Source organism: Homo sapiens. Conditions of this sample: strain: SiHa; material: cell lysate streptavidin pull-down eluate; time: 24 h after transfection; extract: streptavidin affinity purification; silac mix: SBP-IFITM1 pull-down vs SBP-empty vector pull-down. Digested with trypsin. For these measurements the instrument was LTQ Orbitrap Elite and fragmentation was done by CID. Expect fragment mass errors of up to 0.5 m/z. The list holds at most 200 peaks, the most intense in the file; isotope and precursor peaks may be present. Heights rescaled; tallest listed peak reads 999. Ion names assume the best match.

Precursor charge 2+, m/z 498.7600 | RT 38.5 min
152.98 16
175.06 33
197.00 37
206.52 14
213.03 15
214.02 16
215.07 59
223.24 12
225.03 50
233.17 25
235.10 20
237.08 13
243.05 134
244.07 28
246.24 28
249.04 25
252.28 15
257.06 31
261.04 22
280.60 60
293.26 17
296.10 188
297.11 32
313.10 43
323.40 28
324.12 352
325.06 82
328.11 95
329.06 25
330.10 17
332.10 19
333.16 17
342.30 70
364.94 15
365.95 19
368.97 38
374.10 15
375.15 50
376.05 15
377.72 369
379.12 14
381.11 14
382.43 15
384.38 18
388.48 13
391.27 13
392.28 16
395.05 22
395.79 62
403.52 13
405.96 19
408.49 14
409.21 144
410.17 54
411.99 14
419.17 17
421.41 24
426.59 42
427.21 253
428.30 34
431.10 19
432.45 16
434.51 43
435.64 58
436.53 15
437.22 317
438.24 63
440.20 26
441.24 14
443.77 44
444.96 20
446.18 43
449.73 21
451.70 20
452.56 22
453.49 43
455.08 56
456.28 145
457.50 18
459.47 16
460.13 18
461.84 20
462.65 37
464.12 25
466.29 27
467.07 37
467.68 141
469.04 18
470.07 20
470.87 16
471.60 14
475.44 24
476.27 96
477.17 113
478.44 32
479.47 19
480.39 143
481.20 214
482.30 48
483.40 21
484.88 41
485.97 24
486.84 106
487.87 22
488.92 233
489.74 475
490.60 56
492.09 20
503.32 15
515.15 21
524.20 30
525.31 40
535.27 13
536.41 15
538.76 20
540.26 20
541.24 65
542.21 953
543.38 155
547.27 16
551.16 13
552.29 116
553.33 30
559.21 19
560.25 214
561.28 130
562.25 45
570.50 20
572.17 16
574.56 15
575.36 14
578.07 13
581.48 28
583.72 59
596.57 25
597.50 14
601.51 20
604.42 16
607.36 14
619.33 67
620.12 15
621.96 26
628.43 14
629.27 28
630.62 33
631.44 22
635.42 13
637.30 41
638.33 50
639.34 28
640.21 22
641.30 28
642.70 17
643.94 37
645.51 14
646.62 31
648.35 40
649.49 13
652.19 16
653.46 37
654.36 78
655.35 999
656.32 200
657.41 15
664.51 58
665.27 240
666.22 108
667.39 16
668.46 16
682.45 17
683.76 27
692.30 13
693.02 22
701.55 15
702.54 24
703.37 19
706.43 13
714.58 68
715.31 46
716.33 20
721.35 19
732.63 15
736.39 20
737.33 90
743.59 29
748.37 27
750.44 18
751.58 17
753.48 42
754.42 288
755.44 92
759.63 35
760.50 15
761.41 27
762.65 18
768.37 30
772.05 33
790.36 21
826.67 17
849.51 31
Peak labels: y2 +C[Carbamidomethyl]K[Label:13C(6)] (313.10) | y3 +N (427.21) | y4 +D (542.21) | y5 +L (655.35) | y5 2+ (328.11) | y6 +V (754.42) | y6 2+ (377.72) | b2 +EL (243.05) | b3 +V (342.30) | y2-NH3 (296.10) | y3-H2O (409.21) | y4-H2O (524.20) | y5-H2O (637.30) | y5-NH3 (638.33) | y6-H2O (736.39) | y6-NH3 (737.33) | y7-H2O (849.51) | b3-H2O (324.12) | b4-H2O (437.22) | b5-H2O (552.29) | precursor-H2O 2+ (489.74) | y3 isotope (428.30) | b4-H2O isotope (438.24) | y4 isotope (543.38) | b5-H2O isotope (553.33) | y5-NH3 isotope (639.34) | y5 isotope (656.32) | y6 isotope (755.44)
Best match: ELVLDNC[Carbamidomethyl]K[Label:13C(6)] 99%
Formula: C35[13C]6H71N11O15S | Calculated mass: 995.5053 Da | Mass error: +0.1 ppm | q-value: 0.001 | Source protein: Acidic leucine-rich nuclear phosphoprotein 32 family member B (ANP32B, Q92688) | Location: 21-28 | Species: Homo sapiens | Neutral mass: 995.505 Da | Order not shown by the fragments: E1-L2, C7-K8